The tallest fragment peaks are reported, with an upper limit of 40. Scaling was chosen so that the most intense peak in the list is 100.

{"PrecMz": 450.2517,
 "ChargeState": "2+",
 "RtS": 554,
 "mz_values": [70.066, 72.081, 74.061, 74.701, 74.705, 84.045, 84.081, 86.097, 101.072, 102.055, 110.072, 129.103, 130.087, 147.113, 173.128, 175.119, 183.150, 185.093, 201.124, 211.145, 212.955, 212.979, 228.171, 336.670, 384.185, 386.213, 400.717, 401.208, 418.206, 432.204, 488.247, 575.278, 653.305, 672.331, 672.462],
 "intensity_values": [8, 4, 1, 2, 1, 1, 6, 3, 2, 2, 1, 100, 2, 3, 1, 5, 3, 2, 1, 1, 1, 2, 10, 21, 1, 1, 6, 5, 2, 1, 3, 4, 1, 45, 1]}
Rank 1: VKPSSPER (near certain)
Modifications: none
Chemical formula: C38H66N12O13
Calculated mass: 898.4872 Da
Mass error: +1.8 ppm
Intensity explained: 47%
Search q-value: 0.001
Residues the ladder does not order: S5-E7
Peak identities: 175.12 y1; 488.25 y4; 575.28 y5; 672.33 y6; 336.67 y6++; 400.72 y7++; 228.17 b2; 384.19 y3-NH3; 211.15 b2-NH3; 185.09 int PS; 70.07 Imm-P; 72.08 Imm-V; 84.05 Imm-E-H2O; 84.08 Imm-K-NH3; 102.06 Imm-E

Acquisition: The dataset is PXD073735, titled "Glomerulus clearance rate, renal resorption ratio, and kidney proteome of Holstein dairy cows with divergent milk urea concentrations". The sample is from Bos taurus. The sample: strain: German Holstein; material: kidney cortex and medulla; medium: total mixed ration, 15% crude protein. Proteins were proteolysed with trypsin. Mass spectrometer: Q Exactive HF.